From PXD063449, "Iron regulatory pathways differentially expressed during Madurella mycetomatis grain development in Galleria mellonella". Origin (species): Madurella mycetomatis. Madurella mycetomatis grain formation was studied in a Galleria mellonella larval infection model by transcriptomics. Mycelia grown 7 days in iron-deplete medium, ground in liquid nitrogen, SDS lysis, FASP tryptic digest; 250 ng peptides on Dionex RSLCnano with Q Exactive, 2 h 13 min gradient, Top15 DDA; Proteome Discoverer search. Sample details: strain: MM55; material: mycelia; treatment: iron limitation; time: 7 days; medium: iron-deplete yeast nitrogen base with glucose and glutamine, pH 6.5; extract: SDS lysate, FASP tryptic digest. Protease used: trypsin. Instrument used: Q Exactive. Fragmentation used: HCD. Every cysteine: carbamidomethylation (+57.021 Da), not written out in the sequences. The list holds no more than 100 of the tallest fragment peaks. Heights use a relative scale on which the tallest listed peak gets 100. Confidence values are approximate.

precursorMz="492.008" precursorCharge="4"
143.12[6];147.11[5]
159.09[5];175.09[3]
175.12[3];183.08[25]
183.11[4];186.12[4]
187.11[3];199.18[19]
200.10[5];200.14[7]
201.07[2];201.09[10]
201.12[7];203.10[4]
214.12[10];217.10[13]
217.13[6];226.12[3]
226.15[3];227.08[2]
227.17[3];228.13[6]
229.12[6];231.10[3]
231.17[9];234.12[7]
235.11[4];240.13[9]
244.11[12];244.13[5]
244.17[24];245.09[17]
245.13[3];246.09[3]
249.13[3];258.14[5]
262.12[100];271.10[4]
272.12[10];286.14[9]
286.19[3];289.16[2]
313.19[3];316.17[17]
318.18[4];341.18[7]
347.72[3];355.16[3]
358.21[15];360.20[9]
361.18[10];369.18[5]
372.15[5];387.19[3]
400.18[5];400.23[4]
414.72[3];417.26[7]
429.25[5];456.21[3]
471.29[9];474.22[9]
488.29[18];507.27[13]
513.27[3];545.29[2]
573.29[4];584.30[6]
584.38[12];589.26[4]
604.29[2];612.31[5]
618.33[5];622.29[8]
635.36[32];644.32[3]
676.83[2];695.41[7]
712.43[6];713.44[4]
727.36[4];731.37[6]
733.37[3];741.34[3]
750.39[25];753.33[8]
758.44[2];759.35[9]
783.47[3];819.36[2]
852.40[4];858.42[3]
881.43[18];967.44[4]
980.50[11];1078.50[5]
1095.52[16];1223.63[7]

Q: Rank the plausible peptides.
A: {"IIDGITEKDVMDFANRK": 0.99}

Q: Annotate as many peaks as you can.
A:
* 147.11 = y1+
* 199.18 = a2+
* 227.17 = b2+
* 286.14 = IDG internal
* 286.19 = y2-NH3+
* 318.18 = y5++
* 387.19 = DGIT internal
* 400.23 = y3-NH3+
* 417.26 = y3+
* 474.22 = TEKD internal
* 488.29 = y4+
* 612.31 = y10++
* 618.33 = y5-NH3+
* 635.36 = y5+
* 676.83 = y11++
* 727.36 = y12++
* 733.37 = y6-NH3+
* 750.39 = y6+
* 881.43 = y7+
* 980.50 = y8+
* 1078.50 = y9-NH3+
* 1095.52 = y9+
* 1223.63 = y10+

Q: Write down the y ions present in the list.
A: y1, y3, y4, y5, y6, y7, y8, y9, y10, y11 and y12.